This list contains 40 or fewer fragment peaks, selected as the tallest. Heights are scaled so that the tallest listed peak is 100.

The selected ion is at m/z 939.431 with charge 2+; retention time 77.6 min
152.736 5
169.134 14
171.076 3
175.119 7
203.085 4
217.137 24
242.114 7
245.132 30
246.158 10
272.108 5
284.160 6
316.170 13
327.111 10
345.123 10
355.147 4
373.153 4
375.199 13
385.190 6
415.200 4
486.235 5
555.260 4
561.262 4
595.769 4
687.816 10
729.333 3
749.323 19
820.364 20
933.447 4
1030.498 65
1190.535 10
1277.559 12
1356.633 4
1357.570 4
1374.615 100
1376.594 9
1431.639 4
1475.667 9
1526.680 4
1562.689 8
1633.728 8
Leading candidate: LMASTPSC(cam)PIAGMADEAR
Match confidence: 99%
Modifications: carbamidomethylation on C8 | Chemical formula: C76H128N22O27S3 | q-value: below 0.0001 | Protein: GMP synthase [glutamine-hydrolyzing] (guaA, Q1LND0) | Position in protein: 151-168 | Species: Cupriavidus metallidurans | Observed mass: 1876.847 Da
Peak identities: {"1374.615": "y(13)", "1030.498": "y(10)", "245.132": "b(2)", "217.137": "a(2)", "820.364": "y(8)", "749.323": "y(7)", "316.170": "b(3)", "375.199": "y(3)", "1277.559": "y(12)", "345.123": "int PSC(cam)", "1190.535": "y(11)", "687.816": "y(13)^2+", "327.111": "int PSC(cam)-H2O", "246.158": "y(2)", "1475.667": "y(14)", "1562.689": "y(15)", "1633.728": "y(16)", "175.119": "y(1)", "385.190": "b(4)-H2O", "486.235": "b(5)-H2O", "561.262": "y(5)", "933.447": "y(9)", "595.769": "y(11)^2+", "1357.570": "y(13)-NH3", "203.085": "int MA", "555.260": "int PSC(cam)PI", "729.333": "y(14)-H2O^2+"}

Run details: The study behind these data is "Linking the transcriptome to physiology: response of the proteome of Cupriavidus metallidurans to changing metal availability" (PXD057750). Source species: Cupriavidus metallidurans CH34. The sample: medium: Tris-buffered mineral salt medium with sodium gluconate. The proteins were cleaved with trypsin. Peptides were fragmented with HCD and the spectra were recorded on Orbitrap Exploris 480.